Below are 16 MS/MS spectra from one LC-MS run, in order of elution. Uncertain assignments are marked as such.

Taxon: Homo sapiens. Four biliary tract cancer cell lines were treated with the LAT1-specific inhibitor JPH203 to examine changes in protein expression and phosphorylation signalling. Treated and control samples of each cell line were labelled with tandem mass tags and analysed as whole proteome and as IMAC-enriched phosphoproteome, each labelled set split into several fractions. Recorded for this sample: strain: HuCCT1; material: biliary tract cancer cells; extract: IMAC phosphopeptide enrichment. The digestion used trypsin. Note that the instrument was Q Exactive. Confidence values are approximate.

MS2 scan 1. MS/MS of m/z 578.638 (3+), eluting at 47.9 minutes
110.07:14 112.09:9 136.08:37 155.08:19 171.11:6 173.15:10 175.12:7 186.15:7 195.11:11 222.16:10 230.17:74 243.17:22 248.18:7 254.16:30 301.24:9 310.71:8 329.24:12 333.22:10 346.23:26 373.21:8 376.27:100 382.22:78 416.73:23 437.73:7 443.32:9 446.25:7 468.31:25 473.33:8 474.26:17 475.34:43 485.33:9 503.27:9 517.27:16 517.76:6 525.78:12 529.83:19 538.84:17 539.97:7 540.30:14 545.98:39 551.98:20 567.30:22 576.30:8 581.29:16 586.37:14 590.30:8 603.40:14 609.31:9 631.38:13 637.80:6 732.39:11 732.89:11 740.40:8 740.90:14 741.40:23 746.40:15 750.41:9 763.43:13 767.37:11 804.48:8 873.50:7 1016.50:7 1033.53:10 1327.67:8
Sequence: [+229.1629]-VRYDS[+79.9663]SNQVK[+229.1629], probability 0.99
Taxon: Homo sapiens
Identified fragments:
- 112.09: imm. R-NH3
- 136.08: imm. Y
- 230.17: cleaved tag
- 243.17: b2++
- 301.24: a1+
- 329.24: b1+
- 373.21: b4-H2O++
- 376.27: y1+
- 382.22: b4++
- 416.73: b5-H3PO4++
- 468.31: b2-NH3+
- 475.34: y2+
- 517.27: b7-H3PO4++
- 545.98: parent-H3PO4+++
- 581.29: b8-H3PO4++
- 586.37: y3-NH3+
- 603.40: y3+
- 631.38: b3-NH3+
- 746.40: b4-NH3+
- 763.43: b4+
- 804.48: y5+
- 873.50: y6-H3PO4+
- 1033.53: b7-H3PO4+

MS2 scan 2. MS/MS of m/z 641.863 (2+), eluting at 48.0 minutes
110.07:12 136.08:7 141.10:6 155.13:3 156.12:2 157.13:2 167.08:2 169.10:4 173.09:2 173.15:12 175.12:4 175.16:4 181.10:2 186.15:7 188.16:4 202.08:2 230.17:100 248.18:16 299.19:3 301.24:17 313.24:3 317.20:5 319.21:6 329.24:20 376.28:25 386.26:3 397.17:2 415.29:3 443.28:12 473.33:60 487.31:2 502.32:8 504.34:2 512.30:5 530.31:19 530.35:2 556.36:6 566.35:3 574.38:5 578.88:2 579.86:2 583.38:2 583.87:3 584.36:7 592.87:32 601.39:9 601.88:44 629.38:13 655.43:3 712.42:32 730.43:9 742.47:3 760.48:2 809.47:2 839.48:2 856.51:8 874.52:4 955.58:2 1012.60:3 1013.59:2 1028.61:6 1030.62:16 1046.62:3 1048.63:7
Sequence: [+229.1629]-VNSVT[+79.9663]PK[+229.1629], probability 0.99
Taxon: Homo sapiens
Identified fragments:
- 202.08: int NS
- 230.17: cleaved tag
- 301.24: a1+
- 329.24: b1+
- 376.28: y1+
- 415.29: a2+
- 443.28: b2+
- 473.33: y2+
- 502.32: a3+
- 512.30: b3-H2O+
- 530.31: b3+
- 556.36: y3-H3PO4+
- 592.87: parent-H3PO4++
- 601.39: a4+
- 629.38: b4+
- 655.43: y4-H3PO4+
- 712.42: b5-H3PO4+
- 742.47: y5-H3PO4+
- 809.47: b6-H3PO4+
- 856.51: y6-H3PO4+

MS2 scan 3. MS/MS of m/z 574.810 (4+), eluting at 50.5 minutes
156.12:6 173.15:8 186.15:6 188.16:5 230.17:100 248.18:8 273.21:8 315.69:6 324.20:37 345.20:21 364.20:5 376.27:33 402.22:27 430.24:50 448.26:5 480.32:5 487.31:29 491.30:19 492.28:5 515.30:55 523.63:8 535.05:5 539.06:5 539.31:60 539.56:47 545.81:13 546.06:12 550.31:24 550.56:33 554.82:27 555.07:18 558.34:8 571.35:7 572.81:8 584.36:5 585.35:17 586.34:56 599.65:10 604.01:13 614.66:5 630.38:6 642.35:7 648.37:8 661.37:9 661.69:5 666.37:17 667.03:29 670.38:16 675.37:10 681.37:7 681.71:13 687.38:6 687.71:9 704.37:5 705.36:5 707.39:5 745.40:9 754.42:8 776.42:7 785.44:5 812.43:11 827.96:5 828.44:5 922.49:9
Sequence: [+229.1629]-DGLAPEK[+229.1629]TS[+79.9663]PDRDK[+229.1629], probability 0.85; alternatively [+229.1629]-DGLAPEK[+229.1629]T[+79.9663]SPDRDK[+229.1629], probability 0.15
The fragments leave the site open.
Taxon: Homo sapiens
Identified fragments (top candidate):
- 230.17: cleaved tag
- 315.69: y3-NH3++
- 324.20: y3++
- 345.20: b1+
- 376.27: y1+
- 402.22: b2+
- 430.24: y5++
- 487.31: a3+
- 491.30: y2+
- 515.30: b3+
- 550.31: parent-H3PO4++++
- 550.56: parent-H3PO4++++ 13C
- 558.34: a4+
- 584.36: int PEK[+229.1629]
- 585.35: b7++
- 586.34: b4+
- 630.38: y3-NH3+
- 670.38: b9-H3PO4++
- 745.40: y4-NH3+
- 776.42: b11-H3PO4++
- 812.43: b6+

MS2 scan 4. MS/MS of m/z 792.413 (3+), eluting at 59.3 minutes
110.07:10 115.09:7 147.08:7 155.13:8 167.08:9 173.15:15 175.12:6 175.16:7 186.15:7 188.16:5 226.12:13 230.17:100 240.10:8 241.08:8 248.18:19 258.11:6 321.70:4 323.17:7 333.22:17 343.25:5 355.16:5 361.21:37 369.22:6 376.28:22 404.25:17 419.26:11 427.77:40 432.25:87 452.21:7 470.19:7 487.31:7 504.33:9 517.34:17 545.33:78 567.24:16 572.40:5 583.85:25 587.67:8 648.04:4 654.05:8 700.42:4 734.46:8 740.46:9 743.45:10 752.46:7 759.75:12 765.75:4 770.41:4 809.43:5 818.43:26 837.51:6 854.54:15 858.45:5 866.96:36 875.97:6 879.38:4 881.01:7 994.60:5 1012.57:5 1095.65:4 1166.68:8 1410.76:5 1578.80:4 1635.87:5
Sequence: [+229.1629]-MALPPQEDATAS[+79.9663]PPRQK[+229.1629], probability 0.95; alternatively [+229.1629]-MALPPQEDAT[+79.9663]ASPPRQK[+229.1629], probability 0.05
The fragments leave the site open.
Taxon: Homo sapiens
Identified fragments (top candidate):
- 226.12: int PQ
- 230.17: cleaved tag
- 240.10: int QE-H2O
- 258.11: int QE
- 323.17: int PPQ
- 333.22: a1+
- 355.16: int PQE
- 361.21: b1+
- 376.28: y1+
- 404.25: a2+
- 419.26: y5-NH3++
- 427.77: y5++
- 432.25: b2+
- 452.21: int PPQE
- 470.19: int PQED
- 487.31: y2-NH3+
- 504.33: y2+
- 517.34: a3+
- 545.33: b3+
- 567.24: int PPQED
- 583.85: y9-H3PO4++
- 740.46: y4-NH3+
- 759.75: parent-H3PO4+++
- 818.43: y13-H3PO4++
- 837.51: y5-NH3+
- 854.54: y5+
- 866.96: y14-H3PO4++
- 994.60: y7-H3PO4+
- 1095.65: y8-H3PO4+
- 1166.68: y9-H3PO4+
- 1410.76: y11-H3PO4+
- 1635.87: y13-H3PO4+

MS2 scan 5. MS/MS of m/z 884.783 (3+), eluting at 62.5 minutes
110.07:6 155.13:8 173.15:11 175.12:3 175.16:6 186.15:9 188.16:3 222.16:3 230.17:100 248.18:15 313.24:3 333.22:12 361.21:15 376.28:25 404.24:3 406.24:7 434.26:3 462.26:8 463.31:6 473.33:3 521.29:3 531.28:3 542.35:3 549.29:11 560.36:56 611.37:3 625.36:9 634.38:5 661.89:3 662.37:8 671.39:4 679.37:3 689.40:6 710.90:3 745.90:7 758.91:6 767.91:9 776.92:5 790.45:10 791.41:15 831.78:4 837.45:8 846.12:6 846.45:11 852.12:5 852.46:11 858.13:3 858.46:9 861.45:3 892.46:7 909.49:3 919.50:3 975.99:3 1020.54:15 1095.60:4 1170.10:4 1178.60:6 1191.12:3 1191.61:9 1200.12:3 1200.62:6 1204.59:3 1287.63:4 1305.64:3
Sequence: [+229.1629]-MTSLETK[+229.1629]TS[+79.9663]DTETEPSK[+229.1629], probability 0.70; alternatively [+229.1629]-MTSLETK[+229.1629]T[+79.9663]SDTETEPSK[+229.1629], probability 0.25
The fragments leave the site open.
Taxon: Homo sapiens
Identified fragments (top candidate):
- 230.17: cleaved tag
- 333.22: a1+
- 361.21: b1+
- 376.28: y1+
- 434.26: a2+
- 462.26: b2+
- 463.31: y2+
- 521.29: a3+
- 531.28: b3-H2O+
- 542.35: y3-H2O+
- 549.29: b3+
- 560.36: y3+
- 625.36: b7++
- 634.38: a4+
- 662.37: b4+
- 671.39: y4-H2O+
- 689.40: y4+
- 767.91: b10-H3PO4++
- 790.45: y5+
- 791.41: b5+
- 852.12: parent-H3PO4+++
- 852.46: parent-H3PO4+++ 13C
- 892.46: b6+
- 919.50: y6+
- 1020.54: y7+
- 1204.59: y9-H3PO4+
- 1305.64: y10-H3PO4+

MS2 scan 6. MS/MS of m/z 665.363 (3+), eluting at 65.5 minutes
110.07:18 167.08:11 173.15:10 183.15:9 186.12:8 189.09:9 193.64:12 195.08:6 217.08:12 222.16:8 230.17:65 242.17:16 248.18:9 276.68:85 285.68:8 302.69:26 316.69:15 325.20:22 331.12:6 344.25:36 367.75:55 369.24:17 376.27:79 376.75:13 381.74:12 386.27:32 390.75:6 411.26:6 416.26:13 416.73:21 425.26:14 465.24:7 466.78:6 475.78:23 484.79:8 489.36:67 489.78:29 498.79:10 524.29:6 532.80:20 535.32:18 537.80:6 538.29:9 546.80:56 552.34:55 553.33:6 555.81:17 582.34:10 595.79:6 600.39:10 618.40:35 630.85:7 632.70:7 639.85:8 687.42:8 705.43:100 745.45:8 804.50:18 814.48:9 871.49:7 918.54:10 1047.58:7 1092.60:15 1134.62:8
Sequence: [+229.1629]-RPS[+79.9663]PLSENVSELK[+229.1629], probability 0.99
Taxon: Homo sapiens
Identified fragments:
- 189.09: int SE-CO
- 193.64: b1++
- 217.08: int SE
- 230.17: cleaved tag
- 242.17: b2++
- 276.68: b3-H3PO4++
- 325.20: b4-H3PO4++
- 331.12: int SEN
- 376.27: y1+
- 381.74: b5-H3PO4++
- 386.27: b1+
- 425.26: b6-H3PO4++
- 465.24: b6-H2O++
- 489.36: y2+
- 489.78: b7-H3PO4++
- 524.29: y7++
- 546.80: b8-H3PO4++
- 552.34: b3-H3PO4+
- 595.79: b8++
- 600.39: y3-H2O+
- 618.40: y3+
- 632.70: parent-H3PO4+++
- 639.85: b10-H3PO4++
- 687.42: y4-H2O+
- 705.43: y4+
- 804.50: y5+
- 918.54: y6+
- 1047.58: y7+
- 1092.60: b8-H3PO4+
- 1134.62: y8+

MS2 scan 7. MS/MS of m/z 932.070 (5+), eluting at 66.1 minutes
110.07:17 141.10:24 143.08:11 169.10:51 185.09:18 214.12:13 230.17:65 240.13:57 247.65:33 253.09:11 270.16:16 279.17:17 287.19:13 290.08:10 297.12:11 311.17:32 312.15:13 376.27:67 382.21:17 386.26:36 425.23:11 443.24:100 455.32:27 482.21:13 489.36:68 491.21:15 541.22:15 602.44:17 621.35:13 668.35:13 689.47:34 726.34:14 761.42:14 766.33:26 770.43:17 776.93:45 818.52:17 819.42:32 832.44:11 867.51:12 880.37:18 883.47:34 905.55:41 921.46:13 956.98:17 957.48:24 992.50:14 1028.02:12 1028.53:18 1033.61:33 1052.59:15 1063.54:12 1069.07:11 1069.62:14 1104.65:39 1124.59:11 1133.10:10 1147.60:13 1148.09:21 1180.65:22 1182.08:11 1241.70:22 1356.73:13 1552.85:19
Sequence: [+229.1629]-GSS[+79.9663]PQNTTTPK[+229.1629]PSVEGQQPAAAAAC[+57.0215]EPVDHAQSESILK[+229.1629], probability 0.80; alternatively [+229.1629]-GS[+79.9663]SPQNTTTPK[+229.1629]PSVEGQQPAAAAAC[+57.0215]EPVDHAQSESILK[+229.1629], probability 0.20
The fragments leave the site open.
Taxon: Homo sapiens
Identified fragments (top candidate):
- 110.07: imm. H
- 141.10: int PA-CO
- 143.08: int AA
- 169.10: int PA
- 185.09: int PS
- 214.12: int AAA
- 230.17: cleaved tag
- 240.13: int PAA
- 253.09: int DH
- 287.19: b1+
- 290.08: int C[+57.0215]E
- 311.17: int PAAA
- 312.15: int PVD
- 376.27: y1+
- 382.21: int PAAAA
- 443.24: b3-H3PO4+
- 455.32: int PK[+229.1629]
- 489.36: y2+
- 541.22: b3+
- 602.44: y3+
- 621.35: y9++
- 668.35: b5-H3PO4+
- 689.47: y4+
- 766.33: b5+
- 770.43: b11-H3PO4++
- 776.93: y12++
- 818.52: y5+
- 819.42: b11++
- 832.44: y13-H2O++
- 867.51: int PK[+229.1629]PSVE
- 880.37: b6+
- 905.55: y6+
- 921.46: y14++
- 956.98: y15++
- 957.48: y15++ 13C
- 992.50: y16++
- 1028.02: y17++
- 1033.61: y7+
- 1063.54: y18++
- 1069.07: b17-H3PO4++
- 1104.65: y8+
- 1133.10: b18-H3PO4++
- 1182.08: b18++
- 1241.70: y9+
- 1356.73: y10+
- 1552.85: y12+

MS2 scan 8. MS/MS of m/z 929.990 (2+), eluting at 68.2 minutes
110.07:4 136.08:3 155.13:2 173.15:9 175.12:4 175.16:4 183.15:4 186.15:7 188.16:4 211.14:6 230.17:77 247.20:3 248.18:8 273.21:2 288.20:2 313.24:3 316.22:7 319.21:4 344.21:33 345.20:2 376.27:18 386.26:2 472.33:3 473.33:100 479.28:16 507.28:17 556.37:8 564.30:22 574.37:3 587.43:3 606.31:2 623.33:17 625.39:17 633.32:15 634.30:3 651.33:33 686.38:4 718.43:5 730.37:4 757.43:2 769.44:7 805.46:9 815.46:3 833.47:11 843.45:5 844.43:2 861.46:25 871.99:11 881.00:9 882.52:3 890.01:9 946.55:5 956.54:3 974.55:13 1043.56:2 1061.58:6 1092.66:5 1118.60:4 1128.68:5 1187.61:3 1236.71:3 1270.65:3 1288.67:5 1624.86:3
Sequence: [+229.1629]-NYGSPLISGS[+79.9663]TPK[+229.1629], probability 0.50; alternatively [+229.1629]-NYGSPLIS[+79.9663]GSTPK[+229.1629], probability 0.30; alternatively [+229.1629]-NYGSPLISGST[+79.9663]PK[+229.1629], probability 0.15; alternatively [+229.1629]-NYGS[+79.9663]PLISGSTPK[+229.1629], probability 0.05
The fragments leave the site open.
Taxon: Homo sapiens
Identified fragments (top candidate):
- 136.08: imm. Y
- 183.15: int PL-CO
- 211.14: int PL
- 230.17: cleaved tag
- 316.22: a1+
- 344.21: b1+
- 376.27: y1+
- 473.33: y2+
- 479.28: a2+
- 507.28: b2+
- 556.37: y3-H2O+
- 564.30: b3+
- 574.37: y3+
- 623.33: a4+
- 633.32: b4-H2O+
- 634.30: b4-NH3+
- 651.33: b4+
- 730.37: b5-H2O+
- 833.47: a6+
- 843.45: b6-H2O+
- 844.43: b6-NH3+
- 861.46: b6+
- 881.00: parent-H3PO4++
- 946.55: a7+
- 956.54: b7-H2O+
- 974.55: b7+
- 1043.56: b8-H2O+
- 1061.58: b8+
- 1118.60: b9+
- 1187.61: b10-H3PO4+
- 1288.67: b11-H3PO4+

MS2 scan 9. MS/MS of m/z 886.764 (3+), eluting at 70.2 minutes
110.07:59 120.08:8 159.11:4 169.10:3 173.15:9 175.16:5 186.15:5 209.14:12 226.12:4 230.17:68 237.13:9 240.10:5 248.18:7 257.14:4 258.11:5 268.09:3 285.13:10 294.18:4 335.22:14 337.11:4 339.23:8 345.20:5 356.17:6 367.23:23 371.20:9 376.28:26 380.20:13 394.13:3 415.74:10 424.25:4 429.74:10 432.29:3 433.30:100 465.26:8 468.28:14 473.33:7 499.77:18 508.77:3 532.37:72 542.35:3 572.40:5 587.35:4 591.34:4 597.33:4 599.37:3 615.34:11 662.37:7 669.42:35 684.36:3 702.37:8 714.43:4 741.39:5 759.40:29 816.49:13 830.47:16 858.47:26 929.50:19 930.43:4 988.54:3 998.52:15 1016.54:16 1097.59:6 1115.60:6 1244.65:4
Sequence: [+229.1629]-HTFSGVASVES[+79.9663]SSGEAFHVGK[+229.1629], probability 0.40; alternatively [+229.1629]-HTFSGVASVESSS[+79.9663]GEAFHVGK[+229.1629], probability 0.25; alternatively [+229.1629]-HTFSGVASVESS[+79.9663]SGEAFHVGK[+229.1629], probability 0.20
The fragments leave the site open.
Taxon: Bos taurus
Identified fragments (top candidate):
- 110.07: imm. H
- 120.08: imm. F
- 209.14: int HV-CO
- 230.17: cleaved tag
- 237.13: int HV
- 240.10: int GEA-H2O
- 257.14: int FH-CO
- 258.11: int GEA
- 285.13: int FH
- 335.22: y4++
- 339.23: a1+
- 356.17: int AFH
- 367.23: b1+
- 371.20: b5-H2O++
- 376.28: y1+
- 380.20: b5++
- 429.74: b6++
- 433.30: y2+
- 465.26: b7++
- 468.28: b2+
- 499.77: b8-H2O++
- 508.77: b8++
- 532.37: y3+
- 587.35: a3+
- 597.33: b3-H2O+
- 615.34: b3+
- 669.42: y4+
- 684.36: b4-H2O+
- 702.37: b4+
- 741.39: b5-H2O+
- 759.40: b5+
- 816.49: y5+
- 830.47: a6+
- 858.47: b6+
- 929.50: b7+
- 988.54: a8+
- 998.52: b8-H2O+
- 1016.54: b8+
- 1097.59: b9-H2O+
- 1115.60: b9+
- 1244.65: b10+

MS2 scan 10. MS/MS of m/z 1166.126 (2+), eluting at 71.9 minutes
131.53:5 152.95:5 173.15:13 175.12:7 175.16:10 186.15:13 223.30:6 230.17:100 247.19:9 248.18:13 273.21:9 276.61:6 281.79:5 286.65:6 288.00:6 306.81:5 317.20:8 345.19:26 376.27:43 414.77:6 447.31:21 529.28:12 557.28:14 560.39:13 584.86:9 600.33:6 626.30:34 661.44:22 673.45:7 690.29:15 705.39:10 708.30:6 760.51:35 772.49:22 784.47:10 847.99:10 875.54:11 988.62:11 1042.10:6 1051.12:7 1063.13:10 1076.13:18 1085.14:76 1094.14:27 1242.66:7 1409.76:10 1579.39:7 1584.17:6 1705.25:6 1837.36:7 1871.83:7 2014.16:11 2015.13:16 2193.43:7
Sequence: [+229.1629]-DM[+15.9949]ES[+79.9663]PTK[+229.1629]LDVTLAK[+229.1629], probability 0.90; alternatively [+229.1629]-DM[+15.9949]ESPT[+79.9663]K[+229.1629]LDVTLAK[+229.1629], probability 0.05
The fragments leave the site open.
Taxon: Homo sapiens
Identified fragments (top candidate):
- 230.17: cleaved tag
- 317.20: a1+
- 345.19: b1+
- 376.27: y1+
- 447.31: y2+
- 557.28: b3-CH4SO+
- 560.39: y3+
- 661.44: y4+
- 673.45: y8++
- 690.29: b4-H3PO4+
- 760.51: y5+
- 772.49: y10++
- 784.47: int PTK[+229.1629]LD
- 875.54: y6+
- 988.62: y7+

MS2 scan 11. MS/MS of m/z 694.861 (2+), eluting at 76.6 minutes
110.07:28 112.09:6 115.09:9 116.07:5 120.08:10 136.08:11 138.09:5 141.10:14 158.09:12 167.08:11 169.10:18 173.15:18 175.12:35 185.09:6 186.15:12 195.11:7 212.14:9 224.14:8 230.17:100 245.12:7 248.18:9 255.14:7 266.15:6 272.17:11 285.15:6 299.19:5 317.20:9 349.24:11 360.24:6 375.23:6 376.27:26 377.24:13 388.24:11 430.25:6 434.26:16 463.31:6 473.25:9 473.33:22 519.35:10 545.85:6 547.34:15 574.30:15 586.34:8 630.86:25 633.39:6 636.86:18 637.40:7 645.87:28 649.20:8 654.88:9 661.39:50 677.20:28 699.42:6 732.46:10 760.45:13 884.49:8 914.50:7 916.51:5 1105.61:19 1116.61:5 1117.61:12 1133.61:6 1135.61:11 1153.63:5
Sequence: [+229.1629]-FGLNVSS[+79.9663]ISR, probability 0.70; alternatively [+229.1629]-FGLNVS[+79.9663]SISR, probability 0.25
The fragments leave the site open.
Taxon: Homo sapiens
Identified fragments (top candidate):
- 112.09: imm. R-NH3
- 120.08: imm. F
- 158.09: y1-NH3+
- 175.12: y1+
- 230.17: cleaved tag
- 245.12: y2-NH3+
- 266.15: y5-H3PO4++
- 285.15: int GLN
- 349.24: a1+
- 375.23: y3+
- 377.24: b1+
- 434.26: b2+
- 519.35: a3+
- 547.34: b3+
- 633.39: a4+
- 645.87: parent-H3PO4++
- 661.39: b4+
- 732.46: a5+
- 760.45: b5+
- 914.50: y9-H3PO4+
- 916.51: b7-H3PO4+

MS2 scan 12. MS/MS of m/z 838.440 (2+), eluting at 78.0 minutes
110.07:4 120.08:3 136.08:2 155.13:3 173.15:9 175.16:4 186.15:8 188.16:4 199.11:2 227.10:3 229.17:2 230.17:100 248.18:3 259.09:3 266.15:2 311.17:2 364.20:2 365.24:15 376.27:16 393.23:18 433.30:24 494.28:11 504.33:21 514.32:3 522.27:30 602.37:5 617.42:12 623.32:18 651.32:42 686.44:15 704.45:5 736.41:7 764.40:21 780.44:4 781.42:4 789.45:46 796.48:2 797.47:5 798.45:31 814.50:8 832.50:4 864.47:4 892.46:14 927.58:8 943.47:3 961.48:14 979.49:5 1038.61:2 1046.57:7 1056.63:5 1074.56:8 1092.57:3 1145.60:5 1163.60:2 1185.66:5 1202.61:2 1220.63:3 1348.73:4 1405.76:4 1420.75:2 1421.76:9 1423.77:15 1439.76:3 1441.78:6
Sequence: [+229.1629]-YEELQS[+79.9663]LAGK[+229.1629], probability 0.99
Taxon: Homo sapiens
Identified fragments:
- 136.08: imm. Y
- 230.17: cleaved tag
- 259.09: int EE
- 365.24: a1+
- 376.27: y1+
- 393.23: b1+
- 433.30: y2+
- 494.28: a2+
- 504.33: y3+
- 522.27: b2+
- 617.42: y4+
- 623.32: a3+
- 651.32: b3+
- 686.44: y5-H3PO4+
- 736.41: a4+
- 764.40: b4+
- 789.45: parent-H3PO4++
- 814.50: y6-H3PO4+
- 864.47: a5+
- 892.46: b5+
- 927.58: y7-H3PO4+
- 961.48: b6-H3PO4+
- 1056.63: y8-H3PO4+
- 1074.56: b7-H3PO4+
- 1145.60: b8-H3PO4+
- 1185.66: y9-H3PO4+

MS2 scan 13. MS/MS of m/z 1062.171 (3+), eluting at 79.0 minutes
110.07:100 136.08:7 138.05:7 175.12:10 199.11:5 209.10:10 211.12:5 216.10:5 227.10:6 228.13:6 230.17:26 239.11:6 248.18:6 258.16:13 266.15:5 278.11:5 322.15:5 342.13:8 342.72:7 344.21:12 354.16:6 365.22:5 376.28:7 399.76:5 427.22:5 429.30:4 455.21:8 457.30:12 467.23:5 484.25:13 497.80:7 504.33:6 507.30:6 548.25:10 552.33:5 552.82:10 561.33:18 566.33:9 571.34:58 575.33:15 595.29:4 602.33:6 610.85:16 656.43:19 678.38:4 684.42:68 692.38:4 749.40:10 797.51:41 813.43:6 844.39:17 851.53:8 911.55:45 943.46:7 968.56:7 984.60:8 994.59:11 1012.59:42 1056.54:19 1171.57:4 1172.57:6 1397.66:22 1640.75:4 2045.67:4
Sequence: [+229.1629]-NLNIINTHAYNQPEDLVY[+79.9663]SQPEM[+15.9949]R, probability 0.70; alternatively [+229.1629]-NLNIINTHAYNQPEDLVYS[+79.9663]QPEM[+15.9949]R, probability 0.30
The fragments leave the site open.
Taxon: Homo sapiens
Identified fragments (top candidate):
- 110.07: imm. H
- 136.08: imm. Y
- 175.12: y1+
- 199.11: int PE-CO
- 209.10: int HA
- 211.12: int TH-CO
- 216.10: int NT
- 227.10: int PE
- 228.13: int LN
- 230.17: cleaved tag
- 239.11: int TH
- 258.16: y2-CH4SO+
- 278.11: int YN
- 322.15: y2+
- 342.13: int PED
- 344.21: b1+
- 429.30: a2+
- 455.21: int PEDL
- 457.30: b2+
- 484.25: y4-CH4SO+
- 548.25: y4+
- 566.33: b8-H2O++
- 571.34: b3+
- 575.33: b8++
- 602.33: b9-NH3++
- 610.85: b9++
- 656.43: a4+
- 684.42: b4+
- 692.38: b10++
- 749.40: b11++
- 797.51: b5+
- 813.43: b12++
- 911.55: b6+
- 984.60: a7+
- 994.59: b7-H2O+
- 1012.59: b7+

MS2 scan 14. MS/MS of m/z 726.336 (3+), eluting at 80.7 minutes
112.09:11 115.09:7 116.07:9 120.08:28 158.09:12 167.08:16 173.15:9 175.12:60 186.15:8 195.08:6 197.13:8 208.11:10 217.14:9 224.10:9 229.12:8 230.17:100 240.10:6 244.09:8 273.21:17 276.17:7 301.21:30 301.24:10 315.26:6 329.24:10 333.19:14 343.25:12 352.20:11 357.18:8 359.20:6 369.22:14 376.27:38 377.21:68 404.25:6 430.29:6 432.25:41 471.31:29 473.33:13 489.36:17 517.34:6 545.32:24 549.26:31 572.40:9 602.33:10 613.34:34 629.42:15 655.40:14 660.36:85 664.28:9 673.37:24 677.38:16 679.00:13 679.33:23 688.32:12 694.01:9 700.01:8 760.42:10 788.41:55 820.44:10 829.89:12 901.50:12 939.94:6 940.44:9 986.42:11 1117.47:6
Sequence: [+229.1629]-AMLDQLMGTS[+79.9663]RDGDTTR, probability 0.60; alternatively [+229.1629]-AMLDQLMGT[+79.9663]SRDGDTTR, probability 0.40
The fragments leave the site open.
Taxon: Homo sapiens
Identified fragments (top candidate):
- 112.09: imm. R-NH3
- 158.09: y1-NH3+
- 175.12: y1+
- 230.17: cleaved tag
- 273.21: a1+
- 276.17: y2+
- 301.21: b1+
- 357.18: int LDQ
- 359.20: y3-H2O+
- 377.21: y3+
- 404.25: a2+
- 432.25: b2+
- 517.34: a3+
- 549.26: y5+
- 660.36: b4+
- 664.28: y6+
- 760.42: a5+
- 788.41: b5+
- 901.50: b6+

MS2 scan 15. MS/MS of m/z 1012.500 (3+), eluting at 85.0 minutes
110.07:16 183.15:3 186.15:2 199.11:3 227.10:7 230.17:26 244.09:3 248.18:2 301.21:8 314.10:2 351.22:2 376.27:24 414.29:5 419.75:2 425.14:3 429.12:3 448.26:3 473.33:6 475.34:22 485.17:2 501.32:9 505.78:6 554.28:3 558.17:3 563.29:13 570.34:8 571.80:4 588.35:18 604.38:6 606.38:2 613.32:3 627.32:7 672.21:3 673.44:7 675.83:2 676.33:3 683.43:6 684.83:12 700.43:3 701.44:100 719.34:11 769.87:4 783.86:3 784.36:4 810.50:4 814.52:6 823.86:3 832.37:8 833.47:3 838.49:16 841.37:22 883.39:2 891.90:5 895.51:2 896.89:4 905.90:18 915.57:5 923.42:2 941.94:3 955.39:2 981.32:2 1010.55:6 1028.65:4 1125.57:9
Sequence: [+229.1629]-ALSSLHGDDQDS[+79.9663]EDEVLTIPEVK[+229.1629], probability 0.99
Taxon: Homo sapiens
Identified fragments:
- 110.07: imm. H
- 199.11: int PE-CO
- 227.10: int PE
- 230.17: cleaved tag
- 244.09: int DQ
- 301.21: b1+
- 351.22: y4++
- 376.27: y1+
- 414.29: b2+
- 419.75: b6++
- 425.14: int HGDD
- 448.26: b7++
- 473.33: a3+
- 475.34: y2+
- 501.32: b3+
- 505.78: b8++
- 554.28: b9-H2O++
- 563.29: b9++
- 570.34: b4-H2O+
- 588.35: b4+
- 604.38: y3+
- 627.32: b10++
- 673.44: a5+
- 675.83: b11-H2O++
- 676.33: b11-H2O++ 13C
- 683.43: b5-H2O+
- 684.83: b11++
- 701.44: b5+
- 719.34: b12-H3PO4++
- 783.86: b13-H3PO4++
- 784.36: b13-H3PO4++ 13C
- 810.50: a6+
- 814.52: y5+
- 838.49: b6+
- 841.37: b14-H3PO4++
- 895.51: b7+
- 905.90: b15-H3PO4++
- 915.57: y6+
- 1010.55: b8+
- 1028.65: y7+
- 1125.57: b9+

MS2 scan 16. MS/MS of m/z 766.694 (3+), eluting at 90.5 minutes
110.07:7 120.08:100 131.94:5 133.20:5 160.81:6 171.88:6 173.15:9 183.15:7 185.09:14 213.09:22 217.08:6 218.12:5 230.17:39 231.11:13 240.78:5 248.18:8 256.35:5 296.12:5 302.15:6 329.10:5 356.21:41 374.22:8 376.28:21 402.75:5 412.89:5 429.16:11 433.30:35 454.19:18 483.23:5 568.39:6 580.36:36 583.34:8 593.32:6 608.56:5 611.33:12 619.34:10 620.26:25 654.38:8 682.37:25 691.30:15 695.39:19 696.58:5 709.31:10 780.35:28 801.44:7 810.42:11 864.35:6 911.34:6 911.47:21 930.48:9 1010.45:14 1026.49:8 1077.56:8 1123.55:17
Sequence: [+229.1629]-GS[+79.9663]PSAAFTFPDTDDFGK[+229.1629], probability 0.99
Taxon: Homo sapiens
Identified fragments:
- 120.08: imm. F
- 185.09: int PS
- 213.09: int PD
- 217.08: int DT
- 230.17: cleaved tag
- 356.21: b2-H3PO4+
- 376.28: y1+
- 429.16: int PDTD
- 433.30: y2+
- 454.19: b2+
- 580.36: y3+
- 611.33: b5-H3PO4+
- 620.26: b4-H2O+
- 682.37: b6-H3PO4+
- 691.30: b5-H2O+
- 695.39: y4+
- 709.31: b5+
- 780.35: b6+
- 810.42: y5+
- 911.47: y6+
- 930.48: b8-H3PO4+
- 1010.45: b8-H2O+
- 1026.49: y7+
- 1077.56: b9-H3PO4+
- 1123.55: y8+